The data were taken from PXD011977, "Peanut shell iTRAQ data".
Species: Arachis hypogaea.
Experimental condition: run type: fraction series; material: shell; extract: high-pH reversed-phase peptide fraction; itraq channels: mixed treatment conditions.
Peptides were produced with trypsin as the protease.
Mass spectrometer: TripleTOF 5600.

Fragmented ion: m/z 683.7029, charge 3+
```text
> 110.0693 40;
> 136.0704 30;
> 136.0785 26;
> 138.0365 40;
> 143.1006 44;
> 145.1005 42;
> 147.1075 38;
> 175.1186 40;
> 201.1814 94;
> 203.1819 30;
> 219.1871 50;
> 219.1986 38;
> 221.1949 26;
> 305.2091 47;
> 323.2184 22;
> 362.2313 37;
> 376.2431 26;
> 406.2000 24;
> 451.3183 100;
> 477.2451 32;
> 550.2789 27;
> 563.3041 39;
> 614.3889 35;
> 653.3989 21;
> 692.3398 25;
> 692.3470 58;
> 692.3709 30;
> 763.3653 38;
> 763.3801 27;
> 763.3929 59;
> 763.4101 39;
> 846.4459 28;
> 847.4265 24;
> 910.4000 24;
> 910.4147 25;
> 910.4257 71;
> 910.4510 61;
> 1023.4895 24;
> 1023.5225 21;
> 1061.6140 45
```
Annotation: {"y1": 451.3183, "y2": 614.3889, "b1": 362.2313, "b3": 563.3041, "b4": 692.3470, "b5": 763.3929, "b6": 910.4257, "b7": 1023.5225, "imm. Y": 136.0785}
Peptide: (itraq8)-GSNEAM(ox)LVIEAYK(itraq8)
P(correct): 99%
Formula: C76[13C]14H149N21[15N]2O28S
Mass error: -10.0 ppm
Explained intensity: 29%
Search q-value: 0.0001
Order not shown by the fragments: S2-N3, V8-A11